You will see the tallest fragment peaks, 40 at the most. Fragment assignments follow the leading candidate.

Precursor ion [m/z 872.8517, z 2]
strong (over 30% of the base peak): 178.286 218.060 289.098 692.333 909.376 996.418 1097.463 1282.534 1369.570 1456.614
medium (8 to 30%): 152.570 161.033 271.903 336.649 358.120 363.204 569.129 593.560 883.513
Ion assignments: 363.204 = y3 | 692.333 = y7 | 909.376 = y9 | 996.418 = y10 | 1097.463 = y11 | 1282.534 = y13 | 1369.570 = y14 | 1456.614 = y15 | 218.060 = b2 | 289.098 = b3 | 358.120 = b4-18
Candidate: C[Carbamidomethyl]GASSGQTSGC[Carbamidomethyl]GSGQSTR - firm
PTMs: carbamidomethylation on C1 and carbamidomethylation on C11
Monoisotopic mass: 1743.6901 Da
Bond coverage: 9 of 17
Source protein: Hornerin (Hrnr, Q8VHD8)
Neutral mass: 1743.689 Da
Order not shown by the fragments: C1-G2, G6-Q7, G10-C11, G12-Q15, S16-R18

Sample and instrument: The material is from Mus musculus. Cleaved with trypsin. The measurements were made on Orbitrap Fusion Lumos. Processing: isotope clusters collapsed and converted to charge 1; other peaks left as measured.